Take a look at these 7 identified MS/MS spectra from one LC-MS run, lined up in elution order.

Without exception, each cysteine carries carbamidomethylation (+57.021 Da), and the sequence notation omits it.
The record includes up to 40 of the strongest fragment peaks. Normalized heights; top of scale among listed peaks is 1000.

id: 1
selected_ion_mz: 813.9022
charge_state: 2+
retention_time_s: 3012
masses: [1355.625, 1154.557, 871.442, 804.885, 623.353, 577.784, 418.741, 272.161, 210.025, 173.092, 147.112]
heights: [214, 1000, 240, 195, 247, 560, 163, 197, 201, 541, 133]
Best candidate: TAVSNPGEHSAMQVAK
Reliability: 90%
Elemental formula: C67H111N21O24S; Bonds covered: 5 of 15; Order taken from the database: T1-A2, S4-N5, P6-E8, H9-A15
Identified fragments: y1 at 147.112, b2 at 173.092, b3 at 272.161, y11^2 at 577.784, parent-H2O^2 at 804.885, y8 at 871.442, y11 at 1154.557, y13 at 1355.625

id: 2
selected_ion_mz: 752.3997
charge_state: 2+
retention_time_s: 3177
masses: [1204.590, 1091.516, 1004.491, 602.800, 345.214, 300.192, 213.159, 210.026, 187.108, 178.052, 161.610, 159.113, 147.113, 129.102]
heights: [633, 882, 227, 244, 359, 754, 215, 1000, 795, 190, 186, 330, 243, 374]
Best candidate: SVILSEKEDGTPTK
Reliability: 90%
Elemental formula: C64H110N16O25; Bonds covered: 6 of 13; Order taken from the database: S1-V2, E6-T11, P12-T13
Identified fragments: y1-H2O at 129.102, y1 at 147.113, a2 at 159.113, b2 at 187.108, internal VI at 213.159, b3 at 300.192, y3 at 345.214, y11^2 at 602.800, y9 at 1004.491, y10 at 1091.516

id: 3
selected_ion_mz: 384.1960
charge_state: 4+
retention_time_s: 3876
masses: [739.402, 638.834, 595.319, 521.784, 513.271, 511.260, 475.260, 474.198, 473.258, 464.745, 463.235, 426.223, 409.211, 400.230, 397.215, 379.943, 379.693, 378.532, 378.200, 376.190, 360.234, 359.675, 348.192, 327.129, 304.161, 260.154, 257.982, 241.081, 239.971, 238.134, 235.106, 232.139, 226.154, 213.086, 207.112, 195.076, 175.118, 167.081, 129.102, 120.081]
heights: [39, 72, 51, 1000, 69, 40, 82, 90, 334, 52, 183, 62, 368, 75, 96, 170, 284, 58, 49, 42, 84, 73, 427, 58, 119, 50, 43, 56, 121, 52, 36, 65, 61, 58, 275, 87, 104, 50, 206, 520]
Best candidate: QESFPKVEREER
Reliability: 99%
Elemental formula: C65H104N20O23; Bonds covered: 8 of 11; Order taken from the database: Q1-E2, E8-E10
Identified fragments: imm(F) at 120.081, y1 at 175.118, internal SF-CO at 207.112, internal PK at 226.154, internal SF at 235.106, b2-NH3 at 241.081, y2 at 304.161, b3-H2O at 327.129, y8^3 at 348.192, y5^2 at 359.675, parent-H2O^4 at 379.693, parent-NH3^4 at 379.943, y9^3 at 397.215, y6^2 at 409.211, y10^3 at 426.223, y7-NH3^2 at 464.745, y7^2 at 473.258, b4-H2O at 474.198, y8-NH3^2 at 513.271, y8^2 at 521.784, y9^2 at 595.319, y10^2 at 638.834, internal PKVERE at 739.402

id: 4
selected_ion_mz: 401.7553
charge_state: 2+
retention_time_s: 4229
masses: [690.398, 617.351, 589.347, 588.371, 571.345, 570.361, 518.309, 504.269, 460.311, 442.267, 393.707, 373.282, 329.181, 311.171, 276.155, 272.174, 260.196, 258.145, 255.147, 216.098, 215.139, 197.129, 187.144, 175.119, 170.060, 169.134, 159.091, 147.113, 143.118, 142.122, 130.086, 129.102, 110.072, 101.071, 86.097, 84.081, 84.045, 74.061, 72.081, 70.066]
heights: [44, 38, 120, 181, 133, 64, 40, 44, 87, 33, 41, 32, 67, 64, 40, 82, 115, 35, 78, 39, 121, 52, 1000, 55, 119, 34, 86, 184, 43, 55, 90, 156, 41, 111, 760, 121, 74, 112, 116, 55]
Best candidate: TIQSILK
Reliability: 98%
Elemental formula: C36H67N9O11; Bonds covered: 5 of 6; Order taken from the database: T1-I2
Identified fragments: a1 at 74.061, imm(Q-NH3) at 84.045, imm(K-NH3) at 84.081, imm(L/I) at 86.097, imm(Q) at 101.071, y1-H2O at 129.102, y1-NH3 at 130.086, y1 at 147.113, a2 at 187.144, b2-H2O at 197.129, b2 at 215.139, internal QS at 216.098, y2 at 260.196, internal IQS-H2O at 311.171, internal IQS at 329.181, y3 at 373.282, internal IQSI at 442.267, y4 at 460.311, y5-H2O at 570.361, y5-NH3 at 571.345, y5 at 588.371

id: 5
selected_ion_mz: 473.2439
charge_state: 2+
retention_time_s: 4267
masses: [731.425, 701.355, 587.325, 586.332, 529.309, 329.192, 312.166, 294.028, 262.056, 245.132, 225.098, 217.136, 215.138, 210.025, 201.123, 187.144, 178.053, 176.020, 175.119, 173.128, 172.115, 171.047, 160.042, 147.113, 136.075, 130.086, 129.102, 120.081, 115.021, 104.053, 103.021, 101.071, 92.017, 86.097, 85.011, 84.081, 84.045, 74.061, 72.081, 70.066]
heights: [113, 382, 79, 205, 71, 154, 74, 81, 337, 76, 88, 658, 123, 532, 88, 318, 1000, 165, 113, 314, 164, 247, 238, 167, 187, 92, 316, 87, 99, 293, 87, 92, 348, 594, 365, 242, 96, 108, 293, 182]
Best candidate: MLDGSIPGR
Reliability: 99%
Elemental formula: C39H68N12O13S; Bonds covered: 5 of 8; Order taken from the database: M1-L2, S5-I6, P7-G8
Identified fragments: imm(P) at 70.066, imm(L/I) at 86.097, imm(M) at 104.053, y1 at 175.119, a2 at 217.136, b2 at 245.132, y3-NH3 at 312.166, y3 at 329.192, y5 at 529.309, y6 at 586.332, y7 at 701.355

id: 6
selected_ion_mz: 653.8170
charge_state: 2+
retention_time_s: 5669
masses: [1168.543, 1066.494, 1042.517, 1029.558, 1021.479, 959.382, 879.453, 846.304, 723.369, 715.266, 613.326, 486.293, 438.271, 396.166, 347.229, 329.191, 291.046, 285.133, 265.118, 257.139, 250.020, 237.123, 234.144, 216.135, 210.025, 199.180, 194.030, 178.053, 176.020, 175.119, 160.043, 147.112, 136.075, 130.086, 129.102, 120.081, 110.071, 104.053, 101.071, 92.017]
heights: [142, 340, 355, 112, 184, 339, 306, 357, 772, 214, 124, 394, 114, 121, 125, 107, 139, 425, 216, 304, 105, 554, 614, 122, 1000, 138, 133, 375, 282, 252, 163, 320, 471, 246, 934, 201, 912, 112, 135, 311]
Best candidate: HFEADDMLISK as its M+1 isotope
Reliability: 90%
Elemental formula: C57H88N14O19S; Bonds covered: 7 of 10; Order taken from the database: E3-D6
Identified fragments: imm(M) at 104.053, imm(H) at 110.071, imm(F) at 120.081, y1-H2O at 129.102, y1-NH3 at 130.086, y1 at 147.112, y2-H2O at 216.135, y2 at 234.144, a2 at 257.139, b2 at 285.133, y3 at 347.229, b3-H2O at 396.166, b6 at 715.266, b7 at 846.304, b8 at 959.382, y9 at 1021.479, y10 at 1168.543

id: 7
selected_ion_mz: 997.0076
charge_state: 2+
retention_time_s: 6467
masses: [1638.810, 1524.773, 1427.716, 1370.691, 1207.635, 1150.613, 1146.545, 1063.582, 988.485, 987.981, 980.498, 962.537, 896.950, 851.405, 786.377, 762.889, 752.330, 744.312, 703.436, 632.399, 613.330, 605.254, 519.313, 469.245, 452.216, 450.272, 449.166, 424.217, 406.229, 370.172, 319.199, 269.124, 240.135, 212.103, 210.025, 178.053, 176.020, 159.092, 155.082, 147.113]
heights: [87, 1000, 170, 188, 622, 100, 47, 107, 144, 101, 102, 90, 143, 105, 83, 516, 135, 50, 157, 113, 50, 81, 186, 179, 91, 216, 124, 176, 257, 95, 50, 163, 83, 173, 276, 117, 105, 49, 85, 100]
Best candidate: VTGPNPGYGSTCVALLSTAK
Reliability: 99%
Elemental formula: C86H141N23O29S; Bonds covered: 15 of 19; Order taken from the database: V1-T2, G3-P4, C12-V13, T18-A19
Identified fragments: y1 at 147.113, internal GP at 155.082, internal PN at 212.103, b3-H2O at 240.135, internal GPN at 269.124, y3 at 319.199, internal TGPN at 370.172, y4 at 406.229, b5-NH3 at 452.216, b5 at 469.245, y5 at 519.313, y6 at 632.399, y7 at 703.436, y15^2 at 762.889, b8 at 786.377, y18^2 at 896.950, y9 at 962.537, parent-NH3^2 at 988.485, y10 at 1063.582, y11 at 1150.613, y12 at 1207.635, y13 at 1370.691, y14 at 1427.716, y15 at 1524.773, y16 at 1638.810

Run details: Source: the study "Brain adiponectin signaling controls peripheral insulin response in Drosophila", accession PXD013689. The sample was obtained from Drosophila melanogaster. Co-immunoprecipitation mass spectrometry was used to find endogenous interactors of the Drosophila adiponectin receptor (AdipoR). Myc-tagged AdipoR was pulled down with anti-Myc beads from larvae that express it ubiquitously. Wild-type larvae and larvae expressing an unrelated Myc-tagged seven-pass membrane protein (Smo-myc) served as negative controls, and co-expression with human adiponectin served as a positive control, each in triplicate. Sample conditions: material: whole larvae lysate; extract: anti-Myc immunoprecipitation. The peptides come from proteins digested with trypsin. Acquired on Q Exactive.